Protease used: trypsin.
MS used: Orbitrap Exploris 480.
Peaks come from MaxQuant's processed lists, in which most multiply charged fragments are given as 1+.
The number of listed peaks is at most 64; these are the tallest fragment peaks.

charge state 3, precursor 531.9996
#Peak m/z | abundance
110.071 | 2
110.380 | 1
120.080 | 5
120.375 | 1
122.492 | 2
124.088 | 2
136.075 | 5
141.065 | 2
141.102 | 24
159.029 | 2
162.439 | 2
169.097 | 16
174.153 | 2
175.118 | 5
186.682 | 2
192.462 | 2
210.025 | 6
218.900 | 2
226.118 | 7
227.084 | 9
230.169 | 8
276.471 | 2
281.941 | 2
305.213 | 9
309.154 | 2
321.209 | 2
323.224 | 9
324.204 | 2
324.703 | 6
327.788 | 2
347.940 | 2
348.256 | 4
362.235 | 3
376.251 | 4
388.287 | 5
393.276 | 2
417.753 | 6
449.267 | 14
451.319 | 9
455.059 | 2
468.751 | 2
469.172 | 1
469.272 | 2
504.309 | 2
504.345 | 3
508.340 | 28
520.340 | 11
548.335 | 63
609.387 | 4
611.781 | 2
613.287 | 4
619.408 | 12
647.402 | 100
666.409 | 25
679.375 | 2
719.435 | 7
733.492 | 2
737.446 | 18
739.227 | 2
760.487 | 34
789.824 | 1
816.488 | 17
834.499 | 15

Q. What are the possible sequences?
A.
1. (tmtpro)-GSVVLPAGTGK(tmtpro) (99%)

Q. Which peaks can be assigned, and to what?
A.
* 141.10 = int(PA-CO)
* 169.10 = int(PA)
* 226.12 = int(PAG)
* 305.21 = whole tag
* 324.70 = y4-H2O++
* 362.24 = b1+
* 417.75 = y6++
* 449.27 = b2+
* 451.32 = y1+
* 508.34 = y2+
* 520.34 = a3+
* 548.34 = b3+
* 609.39 = y3+
* 619.41 = a4+
* 647.40 = b4+
* 666.41 = y4+
* 719.44 = y5-H2O+
* 737.45 = y5+
* 760.49 = b5+
* 816.49 = y6-H2O+
* 834.50 = y6+

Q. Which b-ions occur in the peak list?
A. b1, b2, b3, b4 and b5.

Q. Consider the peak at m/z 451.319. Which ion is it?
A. m/z 451.319 = y1+; the last residue (K), charge 1+.

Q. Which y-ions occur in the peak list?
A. y1, y2, y3, y4, y5 and y6.

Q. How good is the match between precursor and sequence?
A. Error +1.4 ppm vs. calculated m/z 531.9988.